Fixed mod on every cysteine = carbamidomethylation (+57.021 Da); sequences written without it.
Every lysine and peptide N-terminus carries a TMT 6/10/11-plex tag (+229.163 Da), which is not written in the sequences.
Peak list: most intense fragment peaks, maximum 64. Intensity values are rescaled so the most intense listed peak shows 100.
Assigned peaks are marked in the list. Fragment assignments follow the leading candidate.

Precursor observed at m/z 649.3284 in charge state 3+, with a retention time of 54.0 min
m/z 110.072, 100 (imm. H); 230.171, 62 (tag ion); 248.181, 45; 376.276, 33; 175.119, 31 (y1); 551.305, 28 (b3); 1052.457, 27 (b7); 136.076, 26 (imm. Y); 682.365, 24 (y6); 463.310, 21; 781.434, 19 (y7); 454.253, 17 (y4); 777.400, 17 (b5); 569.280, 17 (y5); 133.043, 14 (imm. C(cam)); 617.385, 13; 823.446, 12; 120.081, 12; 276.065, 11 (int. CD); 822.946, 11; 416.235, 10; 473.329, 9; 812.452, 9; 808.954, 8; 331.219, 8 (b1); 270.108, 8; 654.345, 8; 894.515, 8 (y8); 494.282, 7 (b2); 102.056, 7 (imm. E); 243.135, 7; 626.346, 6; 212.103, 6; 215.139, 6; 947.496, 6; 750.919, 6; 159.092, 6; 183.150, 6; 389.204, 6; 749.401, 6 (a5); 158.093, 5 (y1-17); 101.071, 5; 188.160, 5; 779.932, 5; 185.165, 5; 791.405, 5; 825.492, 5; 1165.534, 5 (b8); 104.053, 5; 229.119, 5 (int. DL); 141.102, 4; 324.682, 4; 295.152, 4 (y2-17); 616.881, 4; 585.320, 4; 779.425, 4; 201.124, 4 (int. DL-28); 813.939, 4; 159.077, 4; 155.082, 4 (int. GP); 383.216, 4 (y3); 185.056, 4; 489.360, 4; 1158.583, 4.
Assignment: TYGPECDLVLDAAHR
P(correct): 0.99
Next best: none in contention
PTMs: only the fixed ones
Formula: C81[13C]4H133N22[15N]O27S
Error: +3.4 ppm
Source protein: Ataxin 2 (ATXN2, A0A669B267)
Position in protein: 88-102
Taxon: Oreochromis niloticus
Observed mass: 1944.963 Da

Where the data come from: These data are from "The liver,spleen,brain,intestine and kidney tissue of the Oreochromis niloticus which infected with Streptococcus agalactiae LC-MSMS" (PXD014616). Origin (species): Oreochromis niloticus niloticus. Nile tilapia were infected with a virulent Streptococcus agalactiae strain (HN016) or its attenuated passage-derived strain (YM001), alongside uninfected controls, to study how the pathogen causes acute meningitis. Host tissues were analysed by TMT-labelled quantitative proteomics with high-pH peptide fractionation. Conditions of this sample: fraction: 5. Proteolytic enzyme: trypsin. Acquisition details: instrument Q Exactive, fragmentation HCD.